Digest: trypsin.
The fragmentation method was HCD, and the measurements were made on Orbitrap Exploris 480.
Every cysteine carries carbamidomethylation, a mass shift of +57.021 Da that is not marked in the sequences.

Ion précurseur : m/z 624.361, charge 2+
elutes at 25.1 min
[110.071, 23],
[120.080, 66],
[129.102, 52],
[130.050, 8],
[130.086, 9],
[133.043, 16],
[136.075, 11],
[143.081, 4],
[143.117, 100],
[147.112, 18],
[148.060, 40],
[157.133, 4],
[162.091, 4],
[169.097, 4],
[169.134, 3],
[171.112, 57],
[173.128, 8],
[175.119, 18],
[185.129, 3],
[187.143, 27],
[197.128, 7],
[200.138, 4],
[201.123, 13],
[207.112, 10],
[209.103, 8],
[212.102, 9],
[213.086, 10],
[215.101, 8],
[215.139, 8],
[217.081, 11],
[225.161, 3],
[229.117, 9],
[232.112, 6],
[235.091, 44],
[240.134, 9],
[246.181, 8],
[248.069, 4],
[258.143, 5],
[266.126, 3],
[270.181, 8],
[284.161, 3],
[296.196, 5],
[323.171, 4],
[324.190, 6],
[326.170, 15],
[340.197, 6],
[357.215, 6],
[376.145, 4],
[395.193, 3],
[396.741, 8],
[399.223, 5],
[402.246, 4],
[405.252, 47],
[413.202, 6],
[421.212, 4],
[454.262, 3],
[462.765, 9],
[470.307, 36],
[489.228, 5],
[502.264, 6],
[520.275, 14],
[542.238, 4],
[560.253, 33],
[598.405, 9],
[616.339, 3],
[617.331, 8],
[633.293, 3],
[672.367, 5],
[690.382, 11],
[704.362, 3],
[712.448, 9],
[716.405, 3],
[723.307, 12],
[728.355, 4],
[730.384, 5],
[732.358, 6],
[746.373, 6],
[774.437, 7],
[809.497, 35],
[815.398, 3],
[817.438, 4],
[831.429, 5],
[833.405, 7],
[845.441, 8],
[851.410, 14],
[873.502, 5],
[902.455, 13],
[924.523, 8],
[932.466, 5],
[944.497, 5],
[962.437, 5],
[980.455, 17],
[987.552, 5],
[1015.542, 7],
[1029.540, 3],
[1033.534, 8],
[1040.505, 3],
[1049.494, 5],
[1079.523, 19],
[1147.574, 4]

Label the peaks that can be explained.
175.119,y1 +R
470.307,y4 +PVV
598.405,y5 +K
712.448,y6 +N
809.497,y7 +P
405.252,y7²⁺
924.523,y8 +D
462.765,y8²⁺
324.190,b3 +[Gln->pyro-Glu]-QLV
396.741,y7-NH3²⁺
207.112,b2-H2O
421.212,b4-H2O
197.128,a2
296.196,a3

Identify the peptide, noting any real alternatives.
[Gln->pyro-Glu]-QLVDPNKPVVR
Match confidence: confident

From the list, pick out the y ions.
y1, y4, y5, y6, y7 and y8.

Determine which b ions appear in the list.
b3.

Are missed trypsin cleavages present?
None present.

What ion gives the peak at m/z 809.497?
That peak, m/z 809.497, is y7: the last 7 residues (PNKPVVR), charge 1+.